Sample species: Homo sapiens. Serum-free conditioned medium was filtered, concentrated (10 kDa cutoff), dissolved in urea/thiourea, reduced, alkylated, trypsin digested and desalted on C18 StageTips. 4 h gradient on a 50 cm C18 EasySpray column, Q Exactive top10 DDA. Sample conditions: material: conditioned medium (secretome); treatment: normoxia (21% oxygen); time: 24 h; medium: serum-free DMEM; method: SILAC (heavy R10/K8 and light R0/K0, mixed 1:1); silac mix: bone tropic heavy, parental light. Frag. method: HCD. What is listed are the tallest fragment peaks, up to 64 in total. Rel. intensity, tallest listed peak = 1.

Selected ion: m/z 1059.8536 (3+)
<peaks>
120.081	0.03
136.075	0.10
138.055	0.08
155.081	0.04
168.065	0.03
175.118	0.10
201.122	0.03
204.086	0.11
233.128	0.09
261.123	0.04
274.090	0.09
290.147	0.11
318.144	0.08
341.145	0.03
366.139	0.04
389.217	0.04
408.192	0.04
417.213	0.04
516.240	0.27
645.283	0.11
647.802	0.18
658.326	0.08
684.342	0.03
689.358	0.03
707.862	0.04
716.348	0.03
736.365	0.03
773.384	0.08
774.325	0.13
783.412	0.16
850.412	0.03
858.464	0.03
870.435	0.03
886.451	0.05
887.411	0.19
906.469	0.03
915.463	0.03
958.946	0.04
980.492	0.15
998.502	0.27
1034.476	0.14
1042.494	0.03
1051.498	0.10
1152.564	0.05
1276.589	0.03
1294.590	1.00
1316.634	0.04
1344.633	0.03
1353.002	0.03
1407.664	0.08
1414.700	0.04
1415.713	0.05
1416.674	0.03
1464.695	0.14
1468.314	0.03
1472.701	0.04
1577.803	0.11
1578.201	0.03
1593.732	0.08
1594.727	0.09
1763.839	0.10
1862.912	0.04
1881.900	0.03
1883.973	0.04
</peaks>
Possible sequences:
1. LGHQTFVSQPGYVGLEGLPYFLEEPEDR, probability 0.99
Elemental formula: C146H213N35O45; Precursor mass error: -2.0 ppm; Organism: Homo sapiens
Peak annotations: y10 = 1294.590; b9 = 998.502; y4 = 516.240; y7 = 887.411; y10++ = 647.802; b7 = 783.412; b9-H2O = 980.492; y12 = 1464.695; y8 = 1034.476; y6 = 774.325; y2 = 290.147; y5 = 645.283; y1 = 175.118; imm(Y) = 136.075; y15 = 1763.839; PY-CO internal = 233.128; y13 13C = 1594.727; PGY internal = 318.144; b12++ = 658.326; y11 = 1407.664; y13 = 1593.732; b13 13C = 1415.713; b11 = 1152.564; b18 = 1883.973; PYF internal = 408.192; b13++ = 707.862; PY internal = 261.123; b13 = 1414.700; PG internal = 155.081; PGYV internal = 417.213; y16 = 1862.912; imm(F) = 120.081; b8 = 870.435; y10-H2O = 1276.589; b14++ = 736.365; b6 = 684.342